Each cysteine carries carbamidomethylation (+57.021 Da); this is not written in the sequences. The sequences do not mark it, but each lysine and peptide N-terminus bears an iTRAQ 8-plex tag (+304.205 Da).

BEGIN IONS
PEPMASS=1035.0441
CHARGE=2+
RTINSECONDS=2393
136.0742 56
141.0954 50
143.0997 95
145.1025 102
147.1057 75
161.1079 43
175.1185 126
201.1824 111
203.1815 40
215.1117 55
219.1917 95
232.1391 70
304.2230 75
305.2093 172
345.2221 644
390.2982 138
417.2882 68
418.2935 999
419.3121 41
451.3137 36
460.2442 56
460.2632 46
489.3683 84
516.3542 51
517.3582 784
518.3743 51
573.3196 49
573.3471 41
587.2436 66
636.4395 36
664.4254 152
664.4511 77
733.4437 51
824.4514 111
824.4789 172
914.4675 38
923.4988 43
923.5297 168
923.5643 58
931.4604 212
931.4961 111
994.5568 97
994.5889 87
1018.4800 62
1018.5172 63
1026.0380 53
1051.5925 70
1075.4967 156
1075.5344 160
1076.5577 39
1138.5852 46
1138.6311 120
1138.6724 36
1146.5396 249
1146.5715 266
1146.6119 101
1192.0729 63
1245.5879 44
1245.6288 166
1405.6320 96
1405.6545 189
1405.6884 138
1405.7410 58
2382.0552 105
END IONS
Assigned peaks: 175.1185 = y1, 215.1117 = y2-NH3, 232.1391 = y2, 305.2093 = tag ion, 345.2221 = y3, 390.2982 = a1, 418.2935 = b1, 460.2442 = y4, 489.3683 = a2, 517.3582 = b2, 587.2436 = PTCLD internal, 636.4395 = a3, 664.4254 = b3, 824.4514 = b4, 923.5297 = b5, 931.4604 = y8, 994.5568 = b6, 1018.5172 = y9, 1026.0380 = parent-H2O 2+, 1051.5925 = b7, 1075.5344 = y10, 1138.6311 = b8, 1146.5715 = y11, 1245.6288 = y12, 1405.6545 = y13
What it could be:
* LVFCVAGSPTCLDIGR	almost certain
Modified residues: only the fixed ones | Monoisotopic mass: 2068.0752 Da | Matched intensity: 63% | Taxon: Arachis hypogaea | Residues the ladder does not order: P9-L12

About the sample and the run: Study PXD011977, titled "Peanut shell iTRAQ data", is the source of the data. Taxon: Arachis hypogaea. Sample details: run type: fraction series; material: shell; extract: high-pH reversed-phase peptide fraction; itraq channels: mixed treatment conditions. The digesting enzyme was trypsin. Instrument = TripleTOF 5600.